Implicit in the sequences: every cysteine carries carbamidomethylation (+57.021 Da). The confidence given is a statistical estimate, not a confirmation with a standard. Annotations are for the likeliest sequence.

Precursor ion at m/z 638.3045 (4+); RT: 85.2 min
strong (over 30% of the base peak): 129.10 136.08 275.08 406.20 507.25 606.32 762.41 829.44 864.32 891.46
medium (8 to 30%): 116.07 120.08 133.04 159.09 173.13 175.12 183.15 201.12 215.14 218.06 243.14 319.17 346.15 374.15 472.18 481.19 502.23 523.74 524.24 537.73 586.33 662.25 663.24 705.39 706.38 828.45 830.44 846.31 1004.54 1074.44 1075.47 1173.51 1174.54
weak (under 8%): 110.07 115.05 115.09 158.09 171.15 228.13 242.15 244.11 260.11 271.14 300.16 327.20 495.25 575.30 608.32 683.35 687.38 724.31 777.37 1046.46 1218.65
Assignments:
| m/z | ion |
|---|---|
| 175.12 | y1 +R |
| 319.17 | y3 +GS |
| 406.20 | y4 +S |
| 507.25 | y5 +T |
| 606.32 | y6 +V |
| 705.39 | y7 +V |
| 762.41 | y8 +G |
| 891.46 | y9 +E |
| 1004.54 | y10 +L |
| 663.24 | b6 |
| 864.32 | b9 +SGG |
| 481.19 | b10 2+ +P |
| 1074.44 | b11 +L |
| 537.73 | b11 2+ |
| 724.31 | b15 2+ |
| 158.09 | y1-NH3 |
| 687.38 | y7-H2O |
| 846.31 | b9-H2O |
| 472.18 | b10-H2O 2+ |
| 1046.46 | a11 |
| 115.05 | int. GG |
| 173.13 | int. VT-CO |
| 201.12 | int. VT |
| 215.14 | int. LE-CO |
| 218.06 | int. CG |
| 243.14 | int. LE |
| 260.11 | int. VC |
| 275.08 | int. CGG |
| 327.20 | int. GGVL |
| 346.15 | int. CKG |
| 374.15 | int. VCGG |
| 133.04 | immonium C(cam) |
Peptide candidates:
#1 DSCKGDSGGPLVCGGVLEGVVTSGSR (confidence 0.99)
Modifications: only the fixed ones
Chemical formula: C102H172N32O40S2
Monoisotopic mass: 2549.1850 Da
Explained intensity: 67%
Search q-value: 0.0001
Source protein: Complement factor D (CFD, P00746)
Taxon: Homo sapiens
Precursor neutral mass: 2549.189 Da
Order taken from the database: D1-D6, S7-G9, V12-G15, G24-S25

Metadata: The analysed material came from Homo sapiens. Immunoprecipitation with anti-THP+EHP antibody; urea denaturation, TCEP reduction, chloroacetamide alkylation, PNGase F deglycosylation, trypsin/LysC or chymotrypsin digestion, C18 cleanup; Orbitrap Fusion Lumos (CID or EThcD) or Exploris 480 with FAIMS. Sample details: material: urine; method: Orbitrap Exploris 480, FAIMS 3 compensation voltages, 180 min gradient. Enzyme used for proteolysis: trypsin. The technique used to fragment the peptides was HCD.